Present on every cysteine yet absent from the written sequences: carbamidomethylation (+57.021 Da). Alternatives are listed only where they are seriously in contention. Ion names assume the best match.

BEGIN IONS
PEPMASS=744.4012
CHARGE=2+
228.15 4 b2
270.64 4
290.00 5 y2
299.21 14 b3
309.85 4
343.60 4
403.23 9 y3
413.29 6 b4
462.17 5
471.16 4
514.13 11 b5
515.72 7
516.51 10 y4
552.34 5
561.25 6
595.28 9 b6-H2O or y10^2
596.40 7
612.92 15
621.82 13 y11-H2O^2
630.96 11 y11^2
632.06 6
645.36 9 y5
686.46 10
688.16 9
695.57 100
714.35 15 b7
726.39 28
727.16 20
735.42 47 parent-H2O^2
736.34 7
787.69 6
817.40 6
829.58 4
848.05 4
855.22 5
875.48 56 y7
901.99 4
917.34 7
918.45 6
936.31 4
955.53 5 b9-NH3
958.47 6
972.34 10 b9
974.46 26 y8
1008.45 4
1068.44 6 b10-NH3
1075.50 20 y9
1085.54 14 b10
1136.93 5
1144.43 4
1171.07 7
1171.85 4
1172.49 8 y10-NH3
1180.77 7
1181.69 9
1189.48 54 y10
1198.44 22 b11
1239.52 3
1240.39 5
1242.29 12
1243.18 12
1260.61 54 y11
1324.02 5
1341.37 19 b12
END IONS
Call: NLANTVTEEILE[Methyl]K
ID confidence: 0.90
Could also be: none close
Mods: methylation on E12; Precursor error: -0.0 ppm; Measured neutral mass: 1486.788 Da; Order taken from the database: N1-L2

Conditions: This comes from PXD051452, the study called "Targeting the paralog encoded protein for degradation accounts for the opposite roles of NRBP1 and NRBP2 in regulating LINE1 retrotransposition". This one is from Homo sapiens. Sample conditions: strain: MCF-7; material: cells; extract: immunoprecipitate, in-gel trypsin digest. The protease used was trypsin. Fragment m/z values are accurate only to about 0.5.